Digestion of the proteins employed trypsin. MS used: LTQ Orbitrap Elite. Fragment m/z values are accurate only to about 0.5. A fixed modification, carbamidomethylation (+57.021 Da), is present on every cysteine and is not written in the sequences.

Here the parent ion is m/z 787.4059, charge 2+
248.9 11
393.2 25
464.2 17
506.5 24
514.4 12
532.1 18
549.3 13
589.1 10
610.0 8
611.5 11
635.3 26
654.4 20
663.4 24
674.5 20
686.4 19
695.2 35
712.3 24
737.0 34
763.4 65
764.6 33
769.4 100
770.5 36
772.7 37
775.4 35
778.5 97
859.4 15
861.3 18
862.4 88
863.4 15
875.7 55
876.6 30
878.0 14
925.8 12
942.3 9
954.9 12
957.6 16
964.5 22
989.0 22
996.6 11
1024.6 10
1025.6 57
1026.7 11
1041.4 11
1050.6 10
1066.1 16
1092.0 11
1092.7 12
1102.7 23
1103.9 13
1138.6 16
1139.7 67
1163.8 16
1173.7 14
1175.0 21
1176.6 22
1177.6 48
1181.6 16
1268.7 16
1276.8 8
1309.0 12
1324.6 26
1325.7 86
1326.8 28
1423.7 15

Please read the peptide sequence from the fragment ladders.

Given a precursor m/z of 787.4059 and a charge of 2+, the neutral mass equals 1572.797 Da.

y series, reading in from the C-terminus, initial value water plus a proton (19.018):
y? 393.2: +374.2 = a gap that this step does not resolve
y? 506.5: +113.3 = L/I
y? 635.3: +128.8 = E
y? 763.4: +128.1 = K/Q
y? 862.4: +99.0 = V
y? 1025.6: +163.2 = Y
y? 1139.7: +114.1 = N
y? 1268.7: +129.0 = E
y? 1325.7: +57.0 = G
Difference between MH+ and the last y ion: 248.1 = a gap that could be F + T, or M(+15.99) + T

The b ions, taken from the N-terminus, build up from a proton (1.007):
b2 248.9: +247.9 = a gap that could be F + T, or M(+15.99) + T
b? 549.3: +300.4 = a gap that could be H + Y, or N + W
b? 712.3: +163.0 = Y
b? 1181.6: +469.3 = a gap that this step does not resolve
b? 1423.7: +242.1 = a gap that could be E + L/I, or K/Q + N
The whole peptide (MH+ - H2O) lies 132.1 above the last b ion, matching a gap that this step does not resolve

These steps get as far as <gap 247.9>GENYV(K/Q)EL<gap 242.1><gap 132.1>, leaving the gaps open. I and L are not distinguished.

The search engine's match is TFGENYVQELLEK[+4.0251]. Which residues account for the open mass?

247.9: TF, 248.116 by calculation
242.1: LE, 242.127 by calculation
132.1: K[+4.0251], 132.120 by calculation
Peptide mass: 1572.797 Da (calculated).

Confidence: confident, 99%
Fragment ions:
m/z 248.9: b2
m/z 393.2: y3
m/z 506.5: y4
m/z 532.1: b5-NH3
m/z 549.3: b5
m/z 635.3: y5
m/z 663.4: y11^2+
m/z 712.3: b6
m/z 737.0: y12^2+
m/z 763.4: y6
m/z 778.5: prec-H2O^2+
m/z 862.4: y7
m/z 863.4: y7 isotope
m/z 1025.6: y8
m/z 1026.7: y8 isotope
m/z 1050.6: b9-H2O
m/z 1139.7: y9
m/z 1181.6: b10
m/z 1268.7: y10
m/z 1325.7: y11
m/z 1326.8: y11 isotope
m/z 1423.7: b12